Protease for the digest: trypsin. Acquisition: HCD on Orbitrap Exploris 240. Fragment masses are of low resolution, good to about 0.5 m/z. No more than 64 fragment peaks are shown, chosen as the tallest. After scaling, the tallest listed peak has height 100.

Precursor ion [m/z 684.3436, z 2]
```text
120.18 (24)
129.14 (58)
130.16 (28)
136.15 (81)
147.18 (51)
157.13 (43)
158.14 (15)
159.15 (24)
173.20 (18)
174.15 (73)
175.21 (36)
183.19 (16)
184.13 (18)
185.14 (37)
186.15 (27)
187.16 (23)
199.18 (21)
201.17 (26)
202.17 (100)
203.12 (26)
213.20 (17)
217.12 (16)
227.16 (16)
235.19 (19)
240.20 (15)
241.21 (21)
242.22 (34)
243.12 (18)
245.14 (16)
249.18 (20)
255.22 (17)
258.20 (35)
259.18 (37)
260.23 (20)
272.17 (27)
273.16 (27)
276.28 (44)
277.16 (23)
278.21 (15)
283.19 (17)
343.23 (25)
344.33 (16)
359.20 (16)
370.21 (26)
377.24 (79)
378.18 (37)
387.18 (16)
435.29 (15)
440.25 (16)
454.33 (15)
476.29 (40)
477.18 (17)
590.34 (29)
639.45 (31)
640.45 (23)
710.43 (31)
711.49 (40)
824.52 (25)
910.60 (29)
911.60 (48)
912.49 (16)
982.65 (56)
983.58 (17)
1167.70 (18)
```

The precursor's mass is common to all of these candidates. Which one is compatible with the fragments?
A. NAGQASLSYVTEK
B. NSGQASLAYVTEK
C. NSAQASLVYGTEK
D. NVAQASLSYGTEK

NSGQASLAYVTEK, labeled B.

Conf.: confident
Annotation: {"y(1)-H2O+": 129.14, "immonium Y": 136.15, "y(1)+": 147.18, "a(2)+": 174.15, "b(2)-H2O+": 184.13, "b(2)-NH3+": 185.14, "b(2)+": 202.17, "b(3)-H2O+": 241.21, "b(3)-NH3+": 242.22, "y(2)-H2O+": 258.20, "b(3)+": 259.18, "y(2)+": 276.28, "a(4)+": 359.20, "b(4)-NH3+": 370.21, "y(3)+": 377.24, "b(4)+": 387.18, "b(5)-H2O+": 440.25, "y(4)+": 476.29, "y(4)+ 13C": 477.18, "y(5)+": 639.45, "y(6)+": 710.43, "y(8)+": 910.60}